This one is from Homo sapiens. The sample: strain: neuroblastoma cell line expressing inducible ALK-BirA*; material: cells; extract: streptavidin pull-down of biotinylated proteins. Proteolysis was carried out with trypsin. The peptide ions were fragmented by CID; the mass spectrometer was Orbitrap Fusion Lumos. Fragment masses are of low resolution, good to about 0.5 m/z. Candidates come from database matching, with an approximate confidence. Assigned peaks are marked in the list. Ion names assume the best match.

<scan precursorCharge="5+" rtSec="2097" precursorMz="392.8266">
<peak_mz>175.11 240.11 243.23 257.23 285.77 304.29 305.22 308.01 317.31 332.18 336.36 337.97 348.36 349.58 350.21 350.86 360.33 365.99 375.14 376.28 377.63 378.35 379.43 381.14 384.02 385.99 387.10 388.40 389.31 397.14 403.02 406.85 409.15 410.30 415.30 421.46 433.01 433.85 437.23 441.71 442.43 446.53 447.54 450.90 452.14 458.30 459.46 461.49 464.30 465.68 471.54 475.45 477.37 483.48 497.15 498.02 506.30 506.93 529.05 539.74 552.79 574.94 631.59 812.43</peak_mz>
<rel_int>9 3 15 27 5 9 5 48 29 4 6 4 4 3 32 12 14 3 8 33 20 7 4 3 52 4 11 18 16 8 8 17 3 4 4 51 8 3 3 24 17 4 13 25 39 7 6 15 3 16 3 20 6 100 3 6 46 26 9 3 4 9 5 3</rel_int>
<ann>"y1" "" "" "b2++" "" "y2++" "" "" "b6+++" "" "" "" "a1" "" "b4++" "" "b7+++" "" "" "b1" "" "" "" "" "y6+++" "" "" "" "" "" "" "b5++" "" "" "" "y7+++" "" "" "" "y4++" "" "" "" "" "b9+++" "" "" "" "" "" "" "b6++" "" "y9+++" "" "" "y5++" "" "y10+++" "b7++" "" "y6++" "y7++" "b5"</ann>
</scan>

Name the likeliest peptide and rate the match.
{"[TMTpro]-AHGELHEQFK[TMTpro]R": 0.99}

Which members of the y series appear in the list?
y1, y2, y4, y5, y6, y7, y9 and y10.

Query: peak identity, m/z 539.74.
The peak at m/z 539.74 comes from b7++, that is, the first 7 residues (AHGELHE), charge 2+.

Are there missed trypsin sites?
Total missed: 1 (after K10).